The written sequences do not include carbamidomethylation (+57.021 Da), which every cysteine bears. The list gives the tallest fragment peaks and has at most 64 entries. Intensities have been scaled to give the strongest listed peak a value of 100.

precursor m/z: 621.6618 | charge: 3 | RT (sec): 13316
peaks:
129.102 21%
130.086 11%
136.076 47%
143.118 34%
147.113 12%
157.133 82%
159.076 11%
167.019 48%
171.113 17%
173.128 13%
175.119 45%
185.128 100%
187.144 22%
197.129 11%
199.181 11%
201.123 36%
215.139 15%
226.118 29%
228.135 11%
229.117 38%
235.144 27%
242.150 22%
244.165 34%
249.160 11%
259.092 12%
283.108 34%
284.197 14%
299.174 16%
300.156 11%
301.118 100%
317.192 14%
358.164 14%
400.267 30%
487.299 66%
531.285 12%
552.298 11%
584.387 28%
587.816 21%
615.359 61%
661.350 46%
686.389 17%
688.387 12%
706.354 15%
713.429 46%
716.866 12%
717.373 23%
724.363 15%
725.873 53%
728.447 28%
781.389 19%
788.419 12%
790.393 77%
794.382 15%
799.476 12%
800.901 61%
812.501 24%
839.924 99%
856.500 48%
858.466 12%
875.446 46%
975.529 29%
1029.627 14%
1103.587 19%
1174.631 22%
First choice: LAVEEFAQM[Dioxidation]VEALRPK [0.90]
Mods: dioxidation on M9
Chemical formula: C82H135N21O26S
Intensity explained: 53%
Backbone bonds with an ion: 14 of 15
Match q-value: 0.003
Precursor neutral mass: 1861.964 Da
Annotated peaks: {"y1": 147.113, "y2": 244.165, "y3": 400.267, "y5": 584.387, "y6": 713.429, "y7": 812.501, "y8": 975.529, "y9": 1103.587, "y9^2": 552.298, "y10": 1174.631, "y10^2": 587.816, "y11^2": 661.350, "y12^2": 725.873, "y13^2": 790.393, "y14^2": 839.924, "y15^2": 875.446, "b2": 185.128, "b3": 284.197, "y1-18": 129.102, "y1-17": 130.086, "y12-18^2": 716.866, "y13-18^2": 781.389, "a2": 157.133, "internal AV-28": 143.118, "internal AV": 171.113, "internal VE-28": 201.123, "internal VE": 229.117, "internal EE": 259.092, "internal AVE": 300.156, "internal VEE": 358.164}

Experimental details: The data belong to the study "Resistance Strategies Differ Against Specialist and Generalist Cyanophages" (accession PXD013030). Experimental condition: organism: Synechococcus; treatment: cyanophage infection. The proteins were cleaved with trypsin. These are HCD spectra acquired on Q Exactive.